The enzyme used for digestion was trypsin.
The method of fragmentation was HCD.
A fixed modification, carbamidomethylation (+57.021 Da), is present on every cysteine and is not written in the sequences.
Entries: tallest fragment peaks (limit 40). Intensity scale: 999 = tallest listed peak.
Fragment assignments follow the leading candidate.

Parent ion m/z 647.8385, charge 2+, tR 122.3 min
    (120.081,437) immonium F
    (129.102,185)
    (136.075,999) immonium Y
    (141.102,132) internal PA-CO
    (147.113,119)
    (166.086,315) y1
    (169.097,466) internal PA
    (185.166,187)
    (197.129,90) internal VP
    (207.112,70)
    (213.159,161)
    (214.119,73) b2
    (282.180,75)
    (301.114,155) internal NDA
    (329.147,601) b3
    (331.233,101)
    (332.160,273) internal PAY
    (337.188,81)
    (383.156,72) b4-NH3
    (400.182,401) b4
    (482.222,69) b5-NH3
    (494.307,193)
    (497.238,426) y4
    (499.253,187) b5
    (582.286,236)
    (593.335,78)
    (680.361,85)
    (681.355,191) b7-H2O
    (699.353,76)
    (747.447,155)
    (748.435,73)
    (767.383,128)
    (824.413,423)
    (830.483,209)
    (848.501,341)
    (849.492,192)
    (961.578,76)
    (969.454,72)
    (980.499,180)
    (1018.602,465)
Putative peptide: VNDAVVTVPAYF (99%)
Calculated mass: 1293.6605 Da
Error: +1.5 ppm
Intensity explained: 55%
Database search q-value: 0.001
Precursor neutral mass: 1293.662 Da
Order not fixed by the main ion series: V1-N2, V6-V8, P9-Y11